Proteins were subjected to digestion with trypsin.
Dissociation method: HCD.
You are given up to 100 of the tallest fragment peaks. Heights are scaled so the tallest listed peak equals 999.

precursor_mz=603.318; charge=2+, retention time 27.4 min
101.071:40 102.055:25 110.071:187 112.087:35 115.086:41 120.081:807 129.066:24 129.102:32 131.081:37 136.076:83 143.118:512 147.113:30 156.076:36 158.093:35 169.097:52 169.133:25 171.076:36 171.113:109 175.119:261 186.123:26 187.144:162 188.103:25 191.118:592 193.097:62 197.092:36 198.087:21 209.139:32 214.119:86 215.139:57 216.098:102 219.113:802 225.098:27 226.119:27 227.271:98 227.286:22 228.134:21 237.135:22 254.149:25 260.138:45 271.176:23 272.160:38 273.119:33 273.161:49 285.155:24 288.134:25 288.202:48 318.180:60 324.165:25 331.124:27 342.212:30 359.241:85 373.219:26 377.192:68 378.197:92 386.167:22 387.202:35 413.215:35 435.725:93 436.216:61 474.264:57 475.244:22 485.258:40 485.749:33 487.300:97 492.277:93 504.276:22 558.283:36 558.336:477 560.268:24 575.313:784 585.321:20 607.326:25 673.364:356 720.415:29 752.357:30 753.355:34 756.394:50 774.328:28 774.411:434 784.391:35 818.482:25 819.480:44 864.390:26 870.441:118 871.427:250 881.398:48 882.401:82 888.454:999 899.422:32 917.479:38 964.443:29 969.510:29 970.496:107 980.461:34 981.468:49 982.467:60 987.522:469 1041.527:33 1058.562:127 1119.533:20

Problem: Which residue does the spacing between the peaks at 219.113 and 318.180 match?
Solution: The residue mass of valine (V) is 99.068, which matches the gap of 99.067.

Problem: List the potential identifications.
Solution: FAVNTDAQALR, very strong, 99%

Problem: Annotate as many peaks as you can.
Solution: 175.119 y1 +R | 288.202 y2 +L | 359.241 y3 +A | 487.300 y4 +Q | 558.336 y5 +A | 673.364 y6 +D | 774.411 y7 +T | 888.454 y8 +N | 987.522 y9 +V | 1058.562 y10 +A | 219.113 b2 +FA | 318.180 b3 +V | 158.093 y1-NH3 | 271.176 y2-NH3 | 342.212 y3-NH3 | 756.394 y7-H2O | 870.441 y8-H2O | 871.427 y8-NH3 | 435.725 y8-H2O^2 | 436.216 y8-NH3^2 | 969.510 y9-H2O | 970.496 y9-NH3 | 485.258 y9-H2O^2 | 485.749 y9-NH3^2 | 1041.527 y10-NH3 | 191.118 a2 | 143.118 int. AV-CO | 171.113 int. AV | 186.123 int. VN-CO | 188.103 int. NT-CO | 198.087 int. NT-H2O | 214.119 int. VN | 216.098 int. NT | 285.155 int. AVN | 331.124 int. NTD | 386.167 int. DAQA | 101.071 immonium Q | 112.087 immonium R-NH3 | 120.081 immonium F

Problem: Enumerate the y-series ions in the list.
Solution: y1, y2, y3, y4, y5, y6, y7, y8, y9 and y10.

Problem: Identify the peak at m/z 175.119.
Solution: The ion at m/z 175.119 is y1, corresponding to the last residue (R), charge 1+.

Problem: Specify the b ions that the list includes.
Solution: b2 and b3.

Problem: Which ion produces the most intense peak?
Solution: Ion y8 is the peak at m/z 888.454: the last 8 residues (NTDAQALR), charge 1+.